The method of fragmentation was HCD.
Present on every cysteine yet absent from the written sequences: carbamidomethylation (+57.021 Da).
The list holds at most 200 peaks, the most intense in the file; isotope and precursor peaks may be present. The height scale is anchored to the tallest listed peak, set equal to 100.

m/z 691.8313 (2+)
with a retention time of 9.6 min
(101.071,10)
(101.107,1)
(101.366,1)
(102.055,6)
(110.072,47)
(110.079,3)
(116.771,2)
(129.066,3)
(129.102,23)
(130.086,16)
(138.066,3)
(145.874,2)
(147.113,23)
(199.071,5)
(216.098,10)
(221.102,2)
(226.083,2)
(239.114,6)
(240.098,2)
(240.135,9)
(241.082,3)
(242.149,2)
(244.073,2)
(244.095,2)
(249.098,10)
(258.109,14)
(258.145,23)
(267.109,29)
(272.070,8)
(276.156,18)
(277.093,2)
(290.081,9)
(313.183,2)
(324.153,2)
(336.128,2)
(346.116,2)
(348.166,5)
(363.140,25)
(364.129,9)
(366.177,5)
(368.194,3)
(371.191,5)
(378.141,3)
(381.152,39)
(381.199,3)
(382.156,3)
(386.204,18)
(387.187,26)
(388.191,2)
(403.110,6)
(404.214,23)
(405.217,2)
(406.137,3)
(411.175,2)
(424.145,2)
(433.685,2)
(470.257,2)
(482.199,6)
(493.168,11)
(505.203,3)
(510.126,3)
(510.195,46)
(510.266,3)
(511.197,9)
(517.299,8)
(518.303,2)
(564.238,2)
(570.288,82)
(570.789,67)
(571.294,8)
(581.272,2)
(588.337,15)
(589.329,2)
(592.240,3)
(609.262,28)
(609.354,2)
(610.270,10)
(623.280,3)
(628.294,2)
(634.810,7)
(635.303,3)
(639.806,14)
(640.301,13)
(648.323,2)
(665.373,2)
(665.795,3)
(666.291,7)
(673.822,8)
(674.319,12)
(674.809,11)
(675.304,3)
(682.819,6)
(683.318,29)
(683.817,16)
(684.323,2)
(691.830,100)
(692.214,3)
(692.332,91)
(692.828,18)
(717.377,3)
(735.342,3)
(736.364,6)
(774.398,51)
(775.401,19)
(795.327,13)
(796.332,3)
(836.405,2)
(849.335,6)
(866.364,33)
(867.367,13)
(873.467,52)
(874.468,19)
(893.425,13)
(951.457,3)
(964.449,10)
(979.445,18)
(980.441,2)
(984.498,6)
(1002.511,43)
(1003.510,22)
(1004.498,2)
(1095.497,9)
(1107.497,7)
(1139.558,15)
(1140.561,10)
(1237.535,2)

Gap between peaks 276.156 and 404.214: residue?
A residue mass of 128.059, that of glutamine (Q), matches the observed gap of 128.058.

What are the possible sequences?
NQ(deam)HEVGEAIQEK
Confidence: 95%
Alternative assignments: none

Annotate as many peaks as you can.
101.071 immonium Q, 101.107 immonium K, 102.055 immonium E, 110.072 immonium H, 129.102 y1-H2O, 130.086 y1-NH3, 147.113 y1, 216.098 a2, 226.083 b2-H2O, 239.114 int(Q(deam)H-CO), 240.098 int(QE-H2O), 242.149 int(IQ), 244.095 b2, 258.109 int(QE), 258.145 y2-H2O, 267.109 int(Q(deam)H), 276.156 y2, 348.166 int(HEV-H2O), 363.140 b3-H2O, 364.129 b3-NH3, 366.177 int(HEV), 371.191 int(IQE), 381.152 b3, 382.156 b3 iso1, 386.204 y3-H2O, 387.187 y3-NH3, 388.191 y3-NH3 iso1, 404.214 y3, 405.217 y3 iso1, 433.685 b8^2, 482.199 a4, 493.168 b4-NH3, 510.195 b4, 511.197 b4 iso1, 517.299 y4, 518.303 y4 iso1, 570.288 y10^2, 570.789 y10^2 iso1, 571.294 y10^2 iso2, 581.272 a5, 588.337 y5, 592.240 b5-NH3, 609.262 b5, 610.270 b5 iso1, 634.810 y11^2, 666.291 b6, 682.819 parent-H2O^2, 683.318 parent-NH3^2, 683.817 parent-NH3^2 iso1, 684.323 parent-NH3^2 iso2, 691.830 parent^2, 692.332 parent^2 iso1, 692.828 parent^2 iso2, 717.377 y6, 774.398 y7, 775.401 y7 iso1, 795.327 b7, 796.332 b7 iso1, 849.335 b8-NH3, 866.364 b8, 867.367 b8 iso1, 873.467 y8, 874.468 y8 iso1, 951.457 a9, 979.445 b9, 980.441 b9 iso1, 984.498 y9-H2O, 1002.511 y9, 1003.510 y9 iso1, 1107.497 b10

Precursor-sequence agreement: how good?
Using the theoretical m/z of 691.8310, one obtains an error of +0.5 ppm.

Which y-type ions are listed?
y1, y2, y3, y4, y5, y6, y7, y8, y9, y10 and y11.